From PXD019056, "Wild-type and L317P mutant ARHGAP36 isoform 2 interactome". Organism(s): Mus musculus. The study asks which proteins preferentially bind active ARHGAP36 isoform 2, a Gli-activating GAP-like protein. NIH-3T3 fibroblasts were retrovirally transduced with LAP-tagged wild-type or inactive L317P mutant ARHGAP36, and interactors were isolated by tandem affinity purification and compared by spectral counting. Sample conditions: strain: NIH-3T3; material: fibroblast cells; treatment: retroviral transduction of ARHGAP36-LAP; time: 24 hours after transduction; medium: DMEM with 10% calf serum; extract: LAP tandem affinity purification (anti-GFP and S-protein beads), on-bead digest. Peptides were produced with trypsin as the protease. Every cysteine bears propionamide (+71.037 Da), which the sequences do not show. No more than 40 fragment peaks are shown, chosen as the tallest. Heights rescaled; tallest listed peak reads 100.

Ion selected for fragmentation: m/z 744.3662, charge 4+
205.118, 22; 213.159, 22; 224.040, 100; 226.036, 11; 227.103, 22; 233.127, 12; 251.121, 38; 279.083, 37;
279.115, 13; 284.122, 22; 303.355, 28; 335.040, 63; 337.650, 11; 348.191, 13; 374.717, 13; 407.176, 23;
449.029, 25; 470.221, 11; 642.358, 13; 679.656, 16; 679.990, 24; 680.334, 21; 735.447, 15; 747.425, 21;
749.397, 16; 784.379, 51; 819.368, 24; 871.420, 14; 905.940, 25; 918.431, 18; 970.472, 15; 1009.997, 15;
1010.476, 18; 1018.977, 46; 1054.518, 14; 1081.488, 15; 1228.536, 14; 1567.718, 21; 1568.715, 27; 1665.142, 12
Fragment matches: y6 (819.368) | y7 (918.431) | y8 (1081.488) | y9 (1228.536) | y12 (1567.718) | y12²⁺ (784.379) | y15²⁺ (905.940) | y16²⁺ (970.472) | y17²⁺ (1018.977) | y17³⁺ (679.656) | y18²⁺ (1054.518) | b2 (279.115) | b3 (407.176) | y17-H2O²⁺ (1009.997) | y17-NH3²⁺ (1010.476) | a2 (251.121) | internal-TFV (348.191) | internal-PNKFYV (749.397) | y17³⁺+i (679.990) | y12+i (1568.715)
Likeliest peptide: FMQTFVLAPEGSVPNKFYVHNDMFR - probable
Molecular formula: C138H200N34O36S2
Calculated monoisotopic mass: 2973.4306 Da
Error: +1.7 ppm
Matched intensity: 47%
Bonds covered: 11 of 24
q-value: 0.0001
From protein: Ras GTPase-activating protein-binding protein 2 (G3bp2, P97379)
Protein positions: 108-132
Organism: Mus musculus
Order not fixed by the main ion series: F1-M2, T4-L7, G11-V13, P14-K16, H20-R25